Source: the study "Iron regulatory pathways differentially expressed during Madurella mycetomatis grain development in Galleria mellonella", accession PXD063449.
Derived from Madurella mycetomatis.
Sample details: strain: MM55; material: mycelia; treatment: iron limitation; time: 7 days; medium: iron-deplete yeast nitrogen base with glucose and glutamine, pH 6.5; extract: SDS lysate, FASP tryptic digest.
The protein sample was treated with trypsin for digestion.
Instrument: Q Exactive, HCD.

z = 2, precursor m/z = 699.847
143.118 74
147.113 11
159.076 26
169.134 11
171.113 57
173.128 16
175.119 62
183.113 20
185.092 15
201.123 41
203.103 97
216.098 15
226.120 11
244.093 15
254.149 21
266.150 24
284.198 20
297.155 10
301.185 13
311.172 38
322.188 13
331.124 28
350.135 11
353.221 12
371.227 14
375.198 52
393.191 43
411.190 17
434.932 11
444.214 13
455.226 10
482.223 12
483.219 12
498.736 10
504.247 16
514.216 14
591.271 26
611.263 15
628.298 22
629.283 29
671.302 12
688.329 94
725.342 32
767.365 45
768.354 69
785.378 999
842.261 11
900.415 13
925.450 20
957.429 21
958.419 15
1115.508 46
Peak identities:
175.119: y(1) +R
375.198: y(3) +AE
504.247: y(4) +E
591.271: y(5) +S
688.329: y(6) +P
785.378: y(7) +P
393.191: y(7)++
900.415: y(8) +D
957.429: y(9) +G
1115.508: y(11) +SA
171.113: b(2) +GI
284.198: b(3) +I
371.227: b(4) +S
671.302: y(6)-NH3
767.365: y(7)-H2O
768.354: y(7)-NH3
353.221: b(4)-H2O
143.118: a(2)
159.076: internal SA
173.128: internal IS-CO
183.113: internal IS-H2O
185.092: internal PS
201.123: internal IS
216.098: internal SAG
244.093: internal AGD
331.124: internal SAGD
411.190: internal PPSE
482.223: internal PPSEA
514.216: internal PSEAE
611.263: internal PPSEAE
Best candidate: GIISAGDPPSEAER, confident
PTMs: none; Chemical formula: C58H95N17O23; Calculated mass: 1397.6787 Da; Matched intensity: 81%; Neutral mass: 1397.679 Da; Residues the ladder does not order: G1-I2, A12-E13